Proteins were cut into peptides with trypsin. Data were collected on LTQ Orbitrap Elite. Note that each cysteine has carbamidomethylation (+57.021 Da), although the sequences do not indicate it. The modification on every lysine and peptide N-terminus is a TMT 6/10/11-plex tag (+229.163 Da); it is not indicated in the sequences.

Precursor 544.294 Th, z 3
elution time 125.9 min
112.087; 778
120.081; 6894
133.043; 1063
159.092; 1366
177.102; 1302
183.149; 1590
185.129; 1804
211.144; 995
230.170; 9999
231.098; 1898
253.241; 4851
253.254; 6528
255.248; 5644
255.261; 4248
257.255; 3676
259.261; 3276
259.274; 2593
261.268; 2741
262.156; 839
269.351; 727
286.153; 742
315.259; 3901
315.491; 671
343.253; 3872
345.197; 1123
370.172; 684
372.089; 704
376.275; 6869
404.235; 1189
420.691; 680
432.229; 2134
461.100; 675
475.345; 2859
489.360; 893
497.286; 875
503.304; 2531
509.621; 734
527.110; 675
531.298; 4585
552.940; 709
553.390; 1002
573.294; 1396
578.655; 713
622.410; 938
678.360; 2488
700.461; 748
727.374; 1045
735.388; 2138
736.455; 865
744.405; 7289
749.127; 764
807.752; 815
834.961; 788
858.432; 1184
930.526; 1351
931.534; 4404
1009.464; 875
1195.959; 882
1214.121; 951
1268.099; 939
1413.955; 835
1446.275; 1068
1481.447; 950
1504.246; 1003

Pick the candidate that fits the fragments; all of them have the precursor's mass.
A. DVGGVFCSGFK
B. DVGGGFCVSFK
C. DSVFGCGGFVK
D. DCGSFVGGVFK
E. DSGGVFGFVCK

It is C, DSVFGCGGFVK.

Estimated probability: 99%
Peak identities: immonium F = 120.08; immonium C(cam) = 133.04; tag ion = 230.17; b1 = 345.20; y1 = 376.28; a2 = 404.24; b2 = 432.23; y2 = 475.35; a3 = 503.30; b3 = 531.30; y3 = 622.41; b4 = 678.36; b5 = 735.39; y5 = 736.46; b8 = 1009.46